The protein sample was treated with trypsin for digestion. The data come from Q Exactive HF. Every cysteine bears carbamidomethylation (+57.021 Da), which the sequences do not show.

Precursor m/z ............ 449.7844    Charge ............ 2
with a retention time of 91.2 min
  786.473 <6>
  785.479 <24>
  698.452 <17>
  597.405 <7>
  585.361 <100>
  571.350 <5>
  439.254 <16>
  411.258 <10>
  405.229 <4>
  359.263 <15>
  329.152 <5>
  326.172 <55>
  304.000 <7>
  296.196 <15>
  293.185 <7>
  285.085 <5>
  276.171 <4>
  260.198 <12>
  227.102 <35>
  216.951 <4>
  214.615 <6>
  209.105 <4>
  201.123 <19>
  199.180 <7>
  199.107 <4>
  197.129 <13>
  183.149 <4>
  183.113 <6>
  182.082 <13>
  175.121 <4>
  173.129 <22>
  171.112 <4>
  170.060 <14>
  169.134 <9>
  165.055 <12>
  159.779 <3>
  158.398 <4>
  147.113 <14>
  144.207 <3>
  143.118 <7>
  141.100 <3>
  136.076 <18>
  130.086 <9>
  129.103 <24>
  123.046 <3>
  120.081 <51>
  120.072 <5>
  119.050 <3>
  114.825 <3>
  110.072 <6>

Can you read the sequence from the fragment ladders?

The precursor appears at m/z 449.7844 with charge 2+; its neutral mass is 897.554 Da.

In the y series, reading runs from the C-terminus and begins at water plus a proton (19.018):
y1 147.113: +128.095 = K
y2 260.198: +113.085 = L/I
y3 359.263: +99.065 = V
y5 585.361: +226.098 = a gap, perhaps E + P
y6 698.452: +113.091 = L/I
y7 785.479: +87.027 = S
The last y ion falls 113.08 short of MH+, which corresponds to L/I

Starting from a proton (1.007), the b series reads from the N-terminus:
b2 201.123: +200.116 = a gap, perhaps L/I + S, or T + V
b4 411.258: +210.135 = a gap, perhaps L/I + P

Given the precursor mass, the b ion at 411.258 and the y ion at 585.361 break bonds that are 97.05 apart: P
Given the precursor mass, the b ion at 411.258 and the y ion at 359.263 break bonds that are 129.05 apart: E

Spectrum assigned to LSIPEVLK (calc. 897.554 Da). The ladders do not distinguish L from I.

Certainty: 0.99
Peak labels: 129.103 -> y1-18, 130.086 -> y1-17, 147.113 -> y1, 173.129 -> a2, 183.113 -> b2-18, 199.107 -> int. PE-28, 201.123 -> b2, 227.102 -> int. PE, 260.198 -> y2, 293.185 -> y5^2, 296.196 -> b3-18, 326.172 -> int. PEV, 359.263 -> y3, 411.258 -> b4, 439.254 -> int. IPEV, 585.361 -> y5, 698.452 -> y6, 785.479 -> y7